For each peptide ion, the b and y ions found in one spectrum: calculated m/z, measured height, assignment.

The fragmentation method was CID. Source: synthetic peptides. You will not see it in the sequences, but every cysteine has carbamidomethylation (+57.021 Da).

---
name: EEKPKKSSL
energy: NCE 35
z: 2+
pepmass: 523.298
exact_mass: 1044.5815
msms:
- [217.634, 1, "y4^2"]
- [219.134, 7, "y2"]
- [259.092, 6, "b2"]
- [306.166, 8, "y3"]
- [330.208, 2, "y6^2"]
- [387.187, 6, "b3"]
- [394.255, 98, "y7^2"]
- [414.235, 8, "b7^2"]
- [434.261, 20, "y4"]
- [457.751, 100, "b8^2"]
- [458.777, 68, "y8^2"]
- [484.240, 3, "b4"]
- [562.356, 7, "y5"]
- [612.335, 4, "b5"]
- [659.409, 90, "y6"]
- [740.430, 10, "b6"]
- [787.504, 20, "y7"]
- [827.462, 2, "b7"]
- [914.494, 2, "b8"]
- [916.546, 1, "y8"]

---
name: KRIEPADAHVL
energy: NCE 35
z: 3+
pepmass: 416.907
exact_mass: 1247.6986
msms:
- [132.102, 2, "y1"]
- [143.105, 1, "b2^2"]
- [184.618, 1, "y3^2"]
- [220.137, 1, "y4^2"]
- [231.170, 7, "y2"]
- [264.169, 6, "b4^2"]
- [277.650, 1, "y5^2"]
- [285.203, 1, "b2"]
- [312.695, 4, "b5^2"]
- [313.169, 4, "y6^2"]
- [348.214, 12, "b6^2"]
- [361.695, 23, "y7^2"]
- [405.727, 18, "b7^2"]
- [426.217, 1, "y8^2"]
- [439.266, 8, "y4"]
- [441.246, 4, "b8^2"]
- [509.775, 100, "b9^2"]
- [527.330, 8, "b4"]
- [554.293, 16, "y5"]
- [559.309, 34, "b10^2"]
- [560.809, 2, "y10^2"]
- [625.330, 5, "y6"]
- [695.420, 1, "b6"]
- [722.383, 7, "y7"]
- [810.447, 1, "b7"]
- [851.426, 1, "y8"]
- [881.484, 1, "b8"]
- [964.510, 1, "y9"]
- [1018.543, 1, "b9"]

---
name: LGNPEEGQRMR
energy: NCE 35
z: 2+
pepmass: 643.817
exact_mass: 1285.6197
msms:
- [285.156, 11, "b3"]
- [306.159, 19, "y2"]
- [324.174, 15, "y5^2"]
- [382.208, 4, "b4"]
- [388.695, 43, "y6^2"]
- [453.217, 4, "y7^2"]
- [462.261, 8, "y3"]
- [491.241, 24, "b9^2"]
- [501.743, 100, "y8^2"]
- [511.251, 13, "b5"]
- [556.761, 3, "b10^2"]
- [558.764, 30, "y9^2"]
- [587.275, 46, "y10^2"]
- [590.319, 12, "y4"]
- [647.341, 2, "y5"]
- [697.315, 4, "b7"]
- [776.383, 28, "y6"]
- [825.374, 3, "b8"]
- [905.426, 2, "y7"]
- [981.475, 18, "b9"]
- [1002.479, 8, "y8"]
- [1112.515, 28, "b10"]
- [1116.521, 1, "y9"]
- [1173.543, 1, "y10"]

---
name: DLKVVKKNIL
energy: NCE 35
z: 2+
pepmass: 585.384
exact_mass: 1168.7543
msms:
- [229.118, 2, "b2"]
- [245.186, 2, "y2"]
- [278.179, 1, "b5^2"]
- [308.213, 1, "y5^2"]
- [342.226, 1, "b6^2"]
- [357.213, 5, "b3"]
- [359.229, 1, "y3"]
- [406.274, 9, "b7^2"]
- [407.281, 1, "y7^2"]
- [456.282, 21, "b4"]
- [463.295, 5, "b8^2"]
- [471.329, 37, "y8^2"]
- [487.324, 8, "y4"]
- [519.837, 100, "b9^2"]
- [527.871, 65, "y9^2"]
- [555.350, 12, "b5"]
- [615.419, 12, "y5"]
- [683.445, 6, "b6"]
- [714.487, 28, "y6"]
- [811.540, 5, "b7"]
- [813.556, 28, "y7"]
- [925.583, 2, "b8"]
- [941.651, 3, "y8"]
- [1038.667, 1, "b9"]
- [1054.735, 1, "y9"]

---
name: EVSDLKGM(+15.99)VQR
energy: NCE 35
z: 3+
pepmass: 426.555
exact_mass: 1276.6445
msms:
- [152.092, 1, "y2^2"]
- [175.119, 9, "y1"]
- [201.627, 4, "y3^2"]
- [229.118, 2, "b2"]
- [275.144, 1, "y4^2"]
- [303.178, 15, "y2"]
- [303.655, 15, "y5^2"]
- [336.682, 1, "b6^2"]
- [365.193, 12, "b7^2"]
- [367.703, 62, "y6^2"]
- [424.245, 1, "y7^2"]
- [431.177, 2, "b4"]
- [438.710, 1, "b8^2"]
- [481.758, 27, "y8^2"]
- [488.244, 1, "b9^2"]
- [525.274, 100, "y9^2"]
- [544.261, 9, "b5"]
- [549.281, 2, "y4"]
- [552.274, 99, "b10^2"]
- [574.808, 1, "y10^2"]
- [606.303, 12, "y5"]
- [672.356, 1, "b6"]
- [729.378, 1, "b7"]
- [734.398, 1, "y6"]
- [876.413, 1, "b8"]
- [975.482, 1, "b9"]
- [1103.540, 1, "b10"]

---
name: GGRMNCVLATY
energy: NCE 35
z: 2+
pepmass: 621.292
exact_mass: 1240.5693
msms:
- [182.081, 4, "y1"]
- [271.151, 1, "b3"]
- [283.129, 23, "y2"]
- [354.166, 7, "y3"]
- [388.171, 1, "b7^2"]
- [402.192, 1, "b4"]
- [444.713, 2, "b8^2"]
- [467.250, 6, "y4"]
- [480.231, 10, "b9^2"]
- [516.235, 2, "b5"]
- [530.755, 100, "b10^2"]
- [566.318, 2, "y5"]
- [592.781, 4, "y10^2"]
- [676.265, 2, "b6"]
- [726.349, 1, "y6"]
- [775.334, 13, "b7"]
- [840.392, 1, "y7"]
- [888.418, 25, "b8"]
- [959.455, 41, "b9"]
- [971.432, 1, "y8"]
- [1060.503, 6, "b10"]